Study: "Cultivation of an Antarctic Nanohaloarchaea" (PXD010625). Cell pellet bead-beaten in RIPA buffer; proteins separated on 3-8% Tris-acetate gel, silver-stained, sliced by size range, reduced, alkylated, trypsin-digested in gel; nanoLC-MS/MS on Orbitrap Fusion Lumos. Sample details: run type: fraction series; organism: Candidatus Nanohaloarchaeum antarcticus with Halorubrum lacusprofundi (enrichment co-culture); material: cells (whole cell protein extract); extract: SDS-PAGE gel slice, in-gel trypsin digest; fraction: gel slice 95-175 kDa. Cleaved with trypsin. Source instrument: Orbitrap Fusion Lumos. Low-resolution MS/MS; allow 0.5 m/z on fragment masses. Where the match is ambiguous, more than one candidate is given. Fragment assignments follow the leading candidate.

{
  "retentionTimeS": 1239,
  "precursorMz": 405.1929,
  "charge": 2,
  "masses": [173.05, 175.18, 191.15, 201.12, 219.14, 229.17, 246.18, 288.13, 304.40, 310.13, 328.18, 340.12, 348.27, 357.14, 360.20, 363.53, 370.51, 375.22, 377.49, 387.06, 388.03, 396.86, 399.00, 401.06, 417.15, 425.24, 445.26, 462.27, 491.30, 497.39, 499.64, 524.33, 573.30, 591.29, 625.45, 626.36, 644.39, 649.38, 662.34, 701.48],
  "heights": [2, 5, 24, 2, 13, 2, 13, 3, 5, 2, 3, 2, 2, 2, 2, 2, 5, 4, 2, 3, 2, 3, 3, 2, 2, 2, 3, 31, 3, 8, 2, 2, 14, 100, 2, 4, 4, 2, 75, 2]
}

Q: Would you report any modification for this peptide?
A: No, there is none to report.

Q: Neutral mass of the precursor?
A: Result 808.371 Da; calc: (m/z − 1.00728) × 2.

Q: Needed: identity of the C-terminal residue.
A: R, that is, arginine.

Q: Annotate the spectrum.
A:
175.18 y1+ +R
246.18 y2+ +A
375.22 y3+ +E
462.27 y4+ +S
591.29 y5+ +E
662.34 y6+ +A
219.14 b2+ +FA
348.27 b3+ +E
229.17 y2-NH3+
357.14 y3-H2O+
445.26 y4-NH3+
573.30 y5-H2O+
644.39 y6-H2O+
201.12 b2-H2O+
417.15 b4-H2O+
191.15 a2+

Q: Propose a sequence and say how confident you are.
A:
1. FAESEAR (99%)

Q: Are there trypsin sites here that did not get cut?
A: No, none.